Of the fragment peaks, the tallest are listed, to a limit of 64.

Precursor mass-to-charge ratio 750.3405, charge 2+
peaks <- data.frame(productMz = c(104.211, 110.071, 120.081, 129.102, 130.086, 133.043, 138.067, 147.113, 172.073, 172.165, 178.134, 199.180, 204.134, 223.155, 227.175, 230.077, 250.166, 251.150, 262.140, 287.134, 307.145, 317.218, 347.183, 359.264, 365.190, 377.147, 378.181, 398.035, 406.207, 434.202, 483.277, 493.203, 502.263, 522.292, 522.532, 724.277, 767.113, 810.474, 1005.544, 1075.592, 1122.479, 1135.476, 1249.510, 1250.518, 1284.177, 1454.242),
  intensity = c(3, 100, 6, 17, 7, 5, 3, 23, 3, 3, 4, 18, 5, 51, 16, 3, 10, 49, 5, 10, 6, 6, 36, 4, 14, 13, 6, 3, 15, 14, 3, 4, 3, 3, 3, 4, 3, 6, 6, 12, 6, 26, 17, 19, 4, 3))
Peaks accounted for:
- imm(H), 110.071
- y1-H2O, 129.102
- y1-NH3, 130.086
- imm(C(cam)), 133.043
- y1, 147.113
- a2, 223.155
- b2, 251.150
- y2, 307.145
- b3-H2O, 347.183
- b3, 365.190
- y3, 378.181
- y4, 493.203
- y6, 724.277
- b10, 1122.479
- y10, 1135.476
- y11, 1249.510
- y11 isotope, 1250.518
Best match: HLNPSNIC(cam)ADAC(cam)K
Confidence in the match: 0.99
Alternative assignments: -
Chemical formula: C60H98N20O21S2 | Explained intensity: 67% | Bonds covered: 7 of 12 | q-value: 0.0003 | Precursor neutral mass: 1498.666 Da | Order not shown by the fragments: H1-L2, P4-I7, C8-A9

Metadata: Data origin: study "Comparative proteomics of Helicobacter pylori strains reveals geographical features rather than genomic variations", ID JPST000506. Conditions of this sample: organism: Helicobacter pylori. Protein digestion was performed with trypsin.